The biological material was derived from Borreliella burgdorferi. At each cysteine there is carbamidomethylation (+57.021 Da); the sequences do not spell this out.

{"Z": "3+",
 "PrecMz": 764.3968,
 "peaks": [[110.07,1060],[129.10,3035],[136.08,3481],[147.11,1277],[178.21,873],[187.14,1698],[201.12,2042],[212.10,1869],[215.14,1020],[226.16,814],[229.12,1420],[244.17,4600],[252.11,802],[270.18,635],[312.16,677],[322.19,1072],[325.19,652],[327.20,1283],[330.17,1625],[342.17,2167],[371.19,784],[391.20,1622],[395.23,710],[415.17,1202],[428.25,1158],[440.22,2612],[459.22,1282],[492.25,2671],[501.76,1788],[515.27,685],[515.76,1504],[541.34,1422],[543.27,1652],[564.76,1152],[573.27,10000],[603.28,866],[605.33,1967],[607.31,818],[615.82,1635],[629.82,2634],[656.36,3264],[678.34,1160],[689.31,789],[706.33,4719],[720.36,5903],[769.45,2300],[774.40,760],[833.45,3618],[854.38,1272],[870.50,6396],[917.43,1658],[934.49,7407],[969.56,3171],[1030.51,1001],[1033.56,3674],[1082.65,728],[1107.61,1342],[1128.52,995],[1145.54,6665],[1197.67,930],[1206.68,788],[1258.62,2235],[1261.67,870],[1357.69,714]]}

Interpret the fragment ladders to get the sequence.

Taking the precursor at m/z 764.3968 with its charge of 3+, we get a neutral mass of 2290.169 Da.

y series, C-terminal residue first, counted from water plus a proton (19.018):
y1 147.11: +128.09 = K
y2 244.17: +97.06 = P
y3 391.20: +147.03 = M(+15.99)
y4 492.25: +101.05 = T
y5 605.33: +113.08 = L/I
y6 720.36: +115.03 = D
y7 833.45: +113.09 = L/I
y8 934.49: +101.04 = T
y9 1033.56: +99.07 = V
y11 1261.67: +228.11 = possibly D + L/I, or E + V, or M + P (order not shown)
Last y ion to MH+: 1029.51 = an open gap

Reading from the N-terminal end, the b series starts at a proton (1.007):
b? 543.27: +542.26 = an open gap
b? 706.33: +163.06 = Y
b? 917.43: +211.10 = possibly N + P (order not shown)
b? 1030.51: +113.08 = L/I
b? 1145.54: +115.03 = D
b? 1258.62: +113.08 = L/I
b? 1357.69: +99.07 = V

Putting the steps together: [542.26]Y[211.10]LDLVTLDLTM[+15.9949]PK. This is not a full sequence. Mass does not tell L from I, so L stands for either.

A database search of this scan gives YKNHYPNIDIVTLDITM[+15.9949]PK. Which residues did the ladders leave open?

YKNH weighs 542.260, for the gap of 542.26.
PN weighs 211.096, for the gap of 211.10.
Whole peptide: calculated 2290.167 Da, measured 2290.169.

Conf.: 0.99
Fragment ions: 147.11 y1; 244.17 y2; 391.20 y3; 492.25 y4; 605.33 y5; 720.36 y6; 833.45 y7; 934.49 y8; 1033.56 y9; 1261.67 y11; 543.27 b4; 706.33 b5; 917.43 b7; 459.22 b7++; 1030.51 b8; 515.76 b8++; 1145.54 b9; 573.27 b9++; 1258.62 b10; 629.82 b10++; 1357.69 b11; 129.10 y1-H2O; 226.16 y2-H2O; 327.20 y3-CH4SO; 428.25 y4-CH4SO; 541.34 y5-CH4SO; 656.36 y6-CH4SO; 769.45 y7-CH4SO; 870.50 y8-CH4SO; 969.56 y9-CH4SO; 1082.65 y10-CH4SO; 1197.67 y11-CH4SO; 689.31 b5-NH3; 1128.52 b9-NH3; 564.76 b9-NH3++; 515.27 a4; 678.34 a5; 187.14 internal TL-CO; 201.12 internal VT; 212.10 internal PN; 215.14 internal TL; 229.12 internal ID; 252.11 internal NH; 312.16 internal TLD-H2O; 325.19 internal PNI; 330.17 internal TLD; 415.17 internal NHY; 440.22 internal PNID; 110.07 H immonium; 136.08 Y immonium